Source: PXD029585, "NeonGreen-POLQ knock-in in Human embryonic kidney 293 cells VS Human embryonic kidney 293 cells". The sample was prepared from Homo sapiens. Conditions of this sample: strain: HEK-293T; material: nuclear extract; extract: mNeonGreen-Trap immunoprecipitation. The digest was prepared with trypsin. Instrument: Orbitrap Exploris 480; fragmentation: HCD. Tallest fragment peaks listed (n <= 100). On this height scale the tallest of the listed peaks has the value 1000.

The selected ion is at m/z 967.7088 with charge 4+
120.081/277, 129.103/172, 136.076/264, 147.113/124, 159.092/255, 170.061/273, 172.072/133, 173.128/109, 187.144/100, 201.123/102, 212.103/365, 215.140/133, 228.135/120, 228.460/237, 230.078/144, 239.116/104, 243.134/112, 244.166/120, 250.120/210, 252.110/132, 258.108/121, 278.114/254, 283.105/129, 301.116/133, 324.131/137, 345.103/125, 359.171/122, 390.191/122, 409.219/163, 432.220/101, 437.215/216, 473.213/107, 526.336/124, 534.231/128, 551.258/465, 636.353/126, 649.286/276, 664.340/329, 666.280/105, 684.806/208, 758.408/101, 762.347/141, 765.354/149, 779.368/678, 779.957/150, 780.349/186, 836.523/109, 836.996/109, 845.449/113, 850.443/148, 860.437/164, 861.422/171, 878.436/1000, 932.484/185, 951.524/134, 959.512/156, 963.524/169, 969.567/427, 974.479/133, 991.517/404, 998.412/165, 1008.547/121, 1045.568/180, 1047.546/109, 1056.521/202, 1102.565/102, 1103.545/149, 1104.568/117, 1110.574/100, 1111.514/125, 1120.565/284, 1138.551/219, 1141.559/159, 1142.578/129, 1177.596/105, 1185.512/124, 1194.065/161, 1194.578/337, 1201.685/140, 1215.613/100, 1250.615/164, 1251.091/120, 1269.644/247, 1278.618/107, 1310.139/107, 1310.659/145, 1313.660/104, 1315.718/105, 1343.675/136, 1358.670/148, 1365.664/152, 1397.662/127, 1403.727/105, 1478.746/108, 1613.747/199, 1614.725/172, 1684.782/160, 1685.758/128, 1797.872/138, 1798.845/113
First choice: KHSDNEAESIADALSSTSNILASEFFEEEKQESPK (90%)
PTMs: none
Formula: C164H255N43O65
Calculated mass: 3866.7970 Da
Precursor mass error: +2.3 ppm
Intensity explained: 17%
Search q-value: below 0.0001
Source protein: PHD finger protein 3 (PHF3, Q92576)
Protein positions: 1146-1180
Organism: Homo sapiens
Measured neutral mass: 3866.806 Da
Explained peaks: 147.113 y1 | 244.166 y2 | 845.449 y7 | 974.479 y8 | 1250.615 y10 | 1397.662 y11 | 1613.747 y13 | 1684.782 y14 | 1797.872 y15 | 1056.521 y18²⁺ | 1194.065 y21²⁺ | 998.412 b9 | 1111.514 b10 | 649.286 b12²⁺ | 684.806 b13²⁺ | 129.103 y1-H2O | 1141.559 y20-H2O²⁺ | 120.081 imm. F